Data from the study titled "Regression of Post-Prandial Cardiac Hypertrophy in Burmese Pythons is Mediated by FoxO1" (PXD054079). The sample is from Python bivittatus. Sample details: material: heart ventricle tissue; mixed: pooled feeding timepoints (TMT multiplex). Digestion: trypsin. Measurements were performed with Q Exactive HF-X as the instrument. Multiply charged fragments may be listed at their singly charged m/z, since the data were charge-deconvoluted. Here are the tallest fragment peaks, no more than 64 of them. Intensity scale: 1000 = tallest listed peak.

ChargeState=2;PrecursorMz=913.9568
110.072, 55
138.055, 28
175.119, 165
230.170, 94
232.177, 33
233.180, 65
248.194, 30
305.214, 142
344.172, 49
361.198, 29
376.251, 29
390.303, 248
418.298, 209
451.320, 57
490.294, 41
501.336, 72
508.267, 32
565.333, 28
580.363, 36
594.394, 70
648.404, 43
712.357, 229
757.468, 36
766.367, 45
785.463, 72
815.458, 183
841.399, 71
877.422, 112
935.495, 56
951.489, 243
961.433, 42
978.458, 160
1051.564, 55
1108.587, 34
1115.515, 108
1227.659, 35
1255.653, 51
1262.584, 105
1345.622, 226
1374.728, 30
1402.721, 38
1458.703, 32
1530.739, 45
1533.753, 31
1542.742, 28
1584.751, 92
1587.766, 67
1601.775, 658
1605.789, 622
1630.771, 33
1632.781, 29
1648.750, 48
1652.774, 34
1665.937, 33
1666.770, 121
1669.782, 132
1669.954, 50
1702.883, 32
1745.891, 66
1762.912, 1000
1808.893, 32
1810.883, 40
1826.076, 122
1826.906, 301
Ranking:
  (+304.21)-IM(+15.99)FHHEGFFWR | firm, 99%
Elemental formula: C82[13C]7H120N20[15N]2O18S; Calculated monoisotopic mass: 1825.9047 Da; Intensity explained: 36%; Bonds covered: 9 of 10; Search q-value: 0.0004; From protein: Transmembrane protein 182 (TMEM182, A0A9F2KTR8); Species: Python bivittatus; Neutral mass: 1825.899 Da; Order not shown by the fragments: G7-F8
Marked peaks:
mz,ion
110.07,immonium H
175.12,y1
305.21,whole tag
344.17,y2-NH3
361.20,y2
390.30,a1
418.30,b1
501.34,b2-CH4SO
508.27,y3
565.33,b2
648.40,b3-CH4SO
712.36,y5
785.46,b4-CH4SO
841.40,y6
961.43,y7-NH3
978.46,y7
1051.56,b6-CH4SO
1108.59,b7-CH4SO
1115.52,y8
1255.65,b8-CH4SO
1262.58,y9
1345.62,y10-CH4SO
1402.72,b9-CH4SO
1826.91,p